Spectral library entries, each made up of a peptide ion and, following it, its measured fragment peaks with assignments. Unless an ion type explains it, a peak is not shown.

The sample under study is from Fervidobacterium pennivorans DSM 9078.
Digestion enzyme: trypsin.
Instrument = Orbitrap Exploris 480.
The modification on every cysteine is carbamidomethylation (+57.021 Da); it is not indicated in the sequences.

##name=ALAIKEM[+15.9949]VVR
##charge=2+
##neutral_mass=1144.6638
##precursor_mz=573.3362
│ mass/charge │ norm. int. │ label │
│ 157.133 │ 21 │ a2 │
│ 175.119 │ 22 │ y1 │
│ 185.128 │ 16 │ b2 │
│ 256.165 │ 17 │ b3 │
│ 257.162 │ 6 │ y2-NH3 │
│ 274.187 │ 100 │ y2 │
│ 389.217 │ 7 │ y6^2+ │
│ 481.280 │ 4 │ y8^2+ │
│ 541.340 │ 10 │ prec-CH4SO^2+ │
│ 585.333 │ 5 │ y5-CH4SO │
│ 649.335 │ 7 │ y5 │
│ 713.430 │ 10 │ y6-CH4SO │
│ 777.428 │ 11 │ y6 │
│ 890.510 │ 4 │ y7 │
│ 897.552 │ 8 │ y8-CH4SO │
│ 961.547 │ 7 │ y8 │
P(correct): 0.98

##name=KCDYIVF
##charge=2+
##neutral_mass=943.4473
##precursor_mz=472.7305
│ mass/charge │ norm. int. │ label │
│ 120.081 │ 100 │ imm. F │
│ 136.075 │ 38 │ imm. Y │
│ 166.086 │ 52 │ y1 │
│ 404.160 │ 8 │ b3 │
│ 439.131 │ 11 │ int CDY │
│ 567.223 │ 9 │ b4 │
│ 680.307 │ 20 │ b5 │
P(correct): 0.98

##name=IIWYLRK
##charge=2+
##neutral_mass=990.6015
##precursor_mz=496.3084
│ mass/charge │ norm. int. │ label │
│ 129.102 │ 17 │ y1-H2O │
│ 136.076 │ 26 │ imm. Y │
│ 147.113 │ 10 │ y1 │
│ 159.092 │ 84 │ imm. W │
│ 199.180 │ 48 │ a2 │
│ 227.175 │ 12 │ b2 │
│ 286.188 │ 10 │ y2-NH3 │
│ 303.213 │ 17 │ y2 │
│ 383.224 │ 11 │ y5^2+ │
│ 416.296 │ 29 │ y3 │
│ 579.362 │ 71 │ y4 │
│ 765.437 │ 100 │ y5 │
│ 878.522 │ 25 │ y6 │
P(correct): 0.99